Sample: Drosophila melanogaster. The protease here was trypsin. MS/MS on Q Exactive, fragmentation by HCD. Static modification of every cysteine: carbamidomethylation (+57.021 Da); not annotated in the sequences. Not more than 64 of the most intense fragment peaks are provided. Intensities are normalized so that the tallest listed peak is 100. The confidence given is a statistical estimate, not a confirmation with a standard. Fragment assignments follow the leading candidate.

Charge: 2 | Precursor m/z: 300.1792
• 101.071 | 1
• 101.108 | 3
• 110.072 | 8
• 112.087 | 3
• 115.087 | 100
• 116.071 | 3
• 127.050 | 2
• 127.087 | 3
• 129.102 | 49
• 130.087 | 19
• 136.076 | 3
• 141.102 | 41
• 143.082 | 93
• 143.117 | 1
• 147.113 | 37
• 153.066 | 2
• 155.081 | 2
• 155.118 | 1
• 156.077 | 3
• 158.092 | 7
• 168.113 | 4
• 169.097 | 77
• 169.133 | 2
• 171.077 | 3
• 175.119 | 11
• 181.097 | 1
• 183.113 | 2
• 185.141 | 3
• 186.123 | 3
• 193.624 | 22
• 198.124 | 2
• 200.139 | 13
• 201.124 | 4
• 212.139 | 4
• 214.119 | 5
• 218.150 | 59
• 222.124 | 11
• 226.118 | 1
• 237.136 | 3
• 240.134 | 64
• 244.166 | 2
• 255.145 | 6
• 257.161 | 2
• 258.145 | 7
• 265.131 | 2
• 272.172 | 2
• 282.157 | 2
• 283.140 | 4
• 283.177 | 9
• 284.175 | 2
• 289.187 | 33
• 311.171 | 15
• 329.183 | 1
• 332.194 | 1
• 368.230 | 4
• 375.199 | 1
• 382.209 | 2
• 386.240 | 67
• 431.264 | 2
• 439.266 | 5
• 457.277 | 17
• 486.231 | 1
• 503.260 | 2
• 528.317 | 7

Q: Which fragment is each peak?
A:
- y1 +K, 147.11
- y2 +A, 218.15
- y3 +A, 289.19
- y4 +P, 386.24
- y4²⁺, 193.62
- y5 +A, 457.28
- y6 +A, 528.32
- b2 +AA, 143.08
- b3 +A, 214.12
- b4 +P, 311.17
- b5 +A, 382.21
- y1-H2O, 129.10
- y1-NH3, 130.09
- y2-H2O, 200.14
- y2-NH3, 201.12
- y4-H2O, 368.23
- a2, 115.09
- a3, 186.12
- a4, 283.18
- internal AP-CO, 141.10
- internal AP, 169.10
- internal AAP, 240.13
- immonium K, 101.11

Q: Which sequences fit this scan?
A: AAAPAAK
P(correct): 0.98

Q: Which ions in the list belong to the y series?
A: y1, y2, y3, y4, y5 and y6.

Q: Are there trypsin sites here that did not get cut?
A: No, none.